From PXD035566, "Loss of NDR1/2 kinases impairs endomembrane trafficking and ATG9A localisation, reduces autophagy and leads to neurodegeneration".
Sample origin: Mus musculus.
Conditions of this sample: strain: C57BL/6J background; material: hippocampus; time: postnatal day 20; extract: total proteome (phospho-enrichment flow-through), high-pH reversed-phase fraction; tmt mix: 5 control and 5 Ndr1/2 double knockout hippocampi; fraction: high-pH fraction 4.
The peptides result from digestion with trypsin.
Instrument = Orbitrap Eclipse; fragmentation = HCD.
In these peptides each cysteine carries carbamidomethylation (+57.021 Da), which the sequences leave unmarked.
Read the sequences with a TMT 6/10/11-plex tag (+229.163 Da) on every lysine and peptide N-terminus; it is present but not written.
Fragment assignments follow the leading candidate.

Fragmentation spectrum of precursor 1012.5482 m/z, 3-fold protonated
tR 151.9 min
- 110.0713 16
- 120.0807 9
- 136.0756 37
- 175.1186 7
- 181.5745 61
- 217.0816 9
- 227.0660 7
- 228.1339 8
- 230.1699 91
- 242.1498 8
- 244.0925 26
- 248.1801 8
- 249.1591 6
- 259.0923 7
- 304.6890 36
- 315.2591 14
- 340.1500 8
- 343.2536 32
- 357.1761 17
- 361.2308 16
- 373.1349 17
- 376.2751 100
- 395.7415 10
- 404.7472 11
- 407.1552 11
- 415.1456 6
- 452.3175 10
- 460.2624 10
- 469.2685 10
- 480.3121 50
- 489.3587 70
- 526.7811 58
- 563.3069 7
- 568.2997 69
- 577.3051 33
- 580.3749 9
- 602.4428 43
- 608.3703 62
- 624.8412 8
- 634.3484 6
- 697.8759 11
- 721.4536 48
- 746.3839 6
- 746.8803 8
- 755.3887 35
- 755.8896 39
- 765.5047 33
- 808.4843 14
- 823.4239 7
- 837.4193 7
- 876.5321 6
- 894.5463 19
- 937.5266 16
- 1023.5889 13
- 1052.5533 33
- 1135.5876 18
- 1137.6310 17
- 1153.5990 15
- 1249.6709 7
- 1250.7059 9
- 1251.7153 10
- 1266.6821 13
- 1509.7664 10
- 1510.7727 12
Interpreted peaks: 376.28 [y1+ +K] | 489.36 [y2+ +L] | 602.44 [y3+ +L] | 765.50 [y4+ +Y] | 894.55 [y5+ +E] | 1023.59 [y6+ +E] | 1137.63 [y7+ +N] | 1250.71 [y8+ +L] | 343.25 [b1+ +L] | 480.31 [b2+ +H] | 608.37 [b3+ +Q] | 304.69 [b3++] | 721.45 [b4+ +L] | 361.23 [b4++] | 808.48 [b5+ +S] | 404.75 [b5++] | 937.53 [b6+ +E] | 469.27 [b6++] | 1052.55 [b7+ +D] | 526.78 [b7++] | 1153.60 [b8+ +T] | 577.31 [b8++] | 1266.68 [b9+ +L] | 697.88 [b10++ +Q] | 1509.77 [b11+ +D] | 755.39 [b11++] | 876.53 [y5-H2O+] | 395.74 [b5-H2O++] | 460.26 [b6-H2O++] | 1135.59 [b8-H2O+] | 568.30 [b8-H2O++] | 624.84 [b9-H2O++] | 746.38 [b11-H2O++] | 746.88 [b11-NH3++] | 315.26 [a1+] | 452.32 [a2+] | 580.37 [a3+] | 217.08 [int SE] | 228.13 [int LN] | 242.15 [int QL] | 244.09 [int QD] | 259.09 [int EE] | 357.18 [int LQD] | 373.13 [int NEE] | 407.16 [int QDY] | 110.07 [imm H] | 136.08 [imm Y] | 230.17 [whole tag] | 755.89 [b11++ iso1] | 1251.72 [y8+ iso1] | 1510.77 [b11+ iso1]
Putative IDs: {"LHQLSEDTLQDYLLNEEYLLK": "confident"}
Formula: C132[13C]8H221N29[15N]2O43
Calculated mass: 3034.6269 Da
Error: -1.3 ppm
Bonds covered: 19 of 20
Source protein: Kelch repeat and BTB domain-containing protein 3 (Kbtbd3, Q8BHI4)
Species: Mus musculus
Observed mass: 3034.623 Da